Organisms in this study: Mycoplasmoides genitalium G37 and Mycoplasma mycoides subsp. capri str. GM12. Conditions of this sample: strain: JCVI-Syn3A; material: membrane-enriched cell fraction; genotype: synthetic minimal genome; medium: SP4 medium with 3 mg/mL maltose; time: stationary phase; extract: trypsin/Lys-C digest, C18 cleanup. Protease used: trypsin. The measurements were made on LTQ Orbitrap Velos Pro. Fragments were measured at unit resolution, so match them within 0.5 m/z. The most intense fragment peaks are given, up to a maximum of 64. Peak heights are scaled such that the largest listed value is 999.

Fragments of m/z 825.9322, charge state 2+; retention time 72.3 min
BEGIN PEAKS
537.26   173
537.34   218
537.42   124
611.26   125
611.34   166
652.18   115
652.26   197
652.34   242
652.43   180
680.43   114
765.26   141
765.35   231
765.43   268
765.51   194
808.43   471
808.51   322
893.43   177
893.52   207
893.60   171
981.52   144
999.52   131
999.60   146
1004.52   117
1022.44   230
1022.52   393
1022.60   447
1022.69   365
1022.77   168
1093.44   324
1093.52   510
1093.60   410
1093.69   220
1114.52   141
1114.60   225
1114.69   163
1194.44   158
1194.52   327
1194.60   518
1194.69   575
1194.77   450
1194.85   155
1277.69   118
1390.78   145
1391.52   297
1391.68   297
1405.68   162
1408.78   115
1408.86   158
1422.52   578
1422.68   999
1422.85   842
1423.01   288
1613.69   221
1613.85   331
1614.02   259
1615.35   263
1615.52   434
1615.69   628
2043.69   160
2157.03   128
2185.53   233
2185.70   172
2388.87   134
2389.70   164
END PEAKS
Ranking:
* LETITAEQIDYINK (prob. 0.99)
Chemical formula: C73H119N17O26
Calculated monoisotopic mass: 1649.8512 Da
Backbone bonds with an ion: 10 of 13
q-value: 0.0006
Source protein: ATP-dependent zinc metalloprotease FtsH (ftsH, A0AAE2EIY8)
Specificity: one end was not made by the enzyme
Fragment ions:
BEGIN PEAKS
537.26   173 <?>
537.34   218 <y(4)>
537.42   124 <?>
611.26   125 <?>
611.34   166 <b(6)-H2O>
652.18   115 <?>
652.26   197 <?>
652.34   242 <y(5)>
652.43   180 <?>
680.43   114 <?>
765.26   141 <?>
765.35   231 <?>
765.43   268 <y(6)>
765.51   194 <?>
808.43   471 <?>
808.51   322 <?>
893.43   177 <?>
893.52   207 <y(7)>
893.60   171 <?>
981.52   144 <b(9)-H2O>
999.52   131 <?>
999.60   146 <b(9)>
1004.52   117 <y(8)-H2O>
1022.44   230 <?>
1022.52   393 <?>
1022.60   447 <y(8)>
1022.69   365 <?>
1022.77   168 <?>
1093.44   324 <?>
1093.52   510 <y(9)>
1093.60   410 <?>
1093.69   220 <?>
1114.52   141 <?>
1114.60   225 <b(10)>
1114.69   163 <?>
1194.44   158 <?>
1194.52   327 <?>
1194.60   518 <?>
1194.69   575 <y(10)>
1194.77   450 <?>
1194.85   155 <?>
1277.69   118 <b(11)>
1390.78   145 <b(12)>
1391.52   297 <?>
1391.68   297 <y(12)-NH3>
1405.68   162 <?>
1408.78   115 <?>
1408.86   158 <y(12)>
1422.52   578 <?>
1422.68   999 <?>
1422.85   842 <?>
1423.01   288 <?>
1613.69   221 <?>
1613.85   331 <?>
1614.02   259 <?>
1615.35   263 <?>
1615.52   434 <?>
1615.69   628 <?>
2043.69   160 <?>
2157.03   128 <?>
2185.53   233 <?>
2185.70   172 <?>
2388.87   134 <?>
2389.70   164 <?>
END PEAKS